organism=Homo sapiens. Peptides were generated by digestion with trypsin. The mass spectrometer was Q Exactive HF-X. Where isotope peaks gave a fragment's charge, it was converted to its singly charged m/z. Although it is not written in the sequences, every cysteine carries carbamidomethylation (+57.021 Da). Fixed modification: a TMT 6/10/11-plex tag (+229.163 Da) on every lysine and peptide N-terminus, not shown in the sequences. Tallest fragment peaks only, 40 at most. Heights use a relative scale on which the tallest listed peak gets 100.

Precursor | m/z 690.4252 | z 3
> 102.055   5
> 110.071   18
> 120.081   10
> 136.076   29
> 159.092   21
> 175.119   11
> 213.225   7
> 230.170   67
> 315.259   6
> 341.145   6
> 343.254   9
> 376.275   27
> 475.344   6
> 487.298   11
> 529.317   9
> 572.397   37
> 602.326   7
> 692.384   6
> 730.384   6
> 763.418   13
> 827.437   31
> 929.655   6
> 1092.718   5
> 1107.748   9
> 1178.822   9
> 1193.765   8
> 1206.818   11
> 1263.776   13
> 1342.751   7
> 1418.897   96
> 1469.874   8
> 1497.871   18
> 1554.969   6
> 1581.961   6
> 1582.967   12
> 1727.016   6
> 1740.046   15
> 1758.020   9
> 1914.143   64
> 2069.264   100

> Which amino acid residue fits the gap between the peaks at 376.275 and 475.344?
The spacing comes out at 99.069. That corresponds to valine (V), residue mass 99.068.

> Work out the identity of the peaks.
2069.26 is p+ | 230.17 is intact tag | 572.40 is y3+ | 136.08 is immonium Y | 376.28 is y1+ | 1497.87 is b9+ | 763.42 is b5+ | 120.08 is immonium F | 343.25 is b1+ | 529.32 is b3+ | 1469.87 is a9+ | 1193.77 is y6+ | 315.26 is a1+ | 1727.02 is y11+ | 929.66 is y4+ | 475.34 is y2+ | 102.06 is immonium E | 1092.72 is y5+

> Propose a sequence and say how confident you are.
- LGEFSITYKPVK (confidence 99%)

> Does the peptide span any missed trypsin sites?
Count: 0.

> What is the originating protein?
Small ribosomal subunit protein uS19 (RPS15, P62841), residues 116 to 127.